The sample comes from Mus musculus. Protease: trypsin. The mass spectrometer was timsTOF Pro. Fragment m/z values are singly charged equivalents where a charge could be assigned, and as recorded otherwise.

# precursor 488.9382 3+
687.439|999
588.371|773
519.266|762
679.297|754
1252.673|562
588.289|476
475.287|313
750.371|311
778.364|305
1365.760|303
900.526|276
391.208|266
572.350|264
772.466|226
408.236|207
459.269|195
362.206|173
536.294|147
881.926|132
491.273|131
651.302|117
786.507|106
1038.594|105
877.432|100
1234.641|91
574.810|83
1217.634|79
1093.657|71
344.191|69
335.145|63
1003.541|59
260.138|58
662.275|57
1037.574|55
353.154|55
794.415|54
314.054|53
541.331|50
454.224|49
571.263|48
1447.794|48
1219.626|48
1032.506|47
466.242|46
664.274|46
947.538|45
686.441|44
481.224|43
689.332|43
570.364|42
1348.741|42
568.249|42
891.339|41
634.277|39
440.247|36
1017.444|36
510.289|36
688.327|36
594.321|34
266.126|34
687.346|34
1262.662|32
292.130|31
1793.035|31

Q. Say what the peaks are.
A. y3 +QSK (362.206) | y4 +L (475.287) | y5 +L (588.371) | y6 +V (687.439) | y7 +V (786.507) | b3 +RAY (391.208) | b4 +Q (519.266) | b4 2+ (260.138) | b5 +C[Carbamidomethyl] (679.297) | b6 +V (778.364) | b7 +V (877.432) | y3-H2O (344.191) | y5-H2O (570.364) | b5-NH3 (662.275) | a4 (491.273) | a5 (651.302) | a6 (750.371) | internal-YQ (292.130)

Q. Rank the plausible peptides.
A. RAYQC[Carbamidomethyl]VVLLQSK, 99%

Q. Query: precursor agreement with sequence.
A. The m/z should be 488.9379 in theory, so the error is +0.6 ppm.